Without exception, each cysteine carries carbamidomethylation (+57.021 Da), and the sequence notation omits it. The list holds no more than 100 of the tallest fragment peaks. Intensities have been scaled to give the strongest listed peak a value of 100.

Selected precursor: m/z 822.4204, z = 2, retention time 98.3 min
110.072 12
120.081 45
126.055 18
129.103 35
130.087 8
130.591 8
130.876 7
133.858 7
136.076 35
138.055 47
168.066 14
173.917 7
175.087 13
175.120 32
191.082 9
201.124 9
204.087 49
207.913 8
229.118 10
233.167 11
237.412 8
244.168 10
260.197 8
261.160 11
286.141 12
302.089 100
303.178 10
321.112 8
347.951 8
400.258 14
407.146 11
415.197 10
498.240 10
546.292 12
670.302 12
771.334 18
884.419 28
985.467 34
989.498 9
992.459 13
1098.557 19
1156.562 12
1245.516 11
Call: GDLFLLTLTGDGEHR [99%]
Modifications: none
Theoretical neutral mass: 1642.8315 Da
Precursor mass error: -3.2 ppm
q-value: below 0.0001
Order not shown by the fragments: G1-L3, F4-L5, G10-D11, G12-H14
Fragment ions: 110.072 -> Imm-H | 120.081 -> Imm-F | 175.120 -> y1 | 286.141 -> b3 | 415.197 -> b4-H2O | 498.240 -> y4 | 546.292 -> b5 | 670.302 -> y6 | 771.334 -> y7 | 884.419 -> y8 | 985.467 -> y9 | 1098.557 -> y10

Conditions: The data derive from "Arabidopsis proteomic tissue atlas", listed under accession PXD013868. The specimen is from Arabidopsis thaliana. Sample conditions: strain: Columbia-0; genotype: wild type. Protein cleavage by trypsin. Spectra were recorded on Q Exactive HF using HCD fragmentation.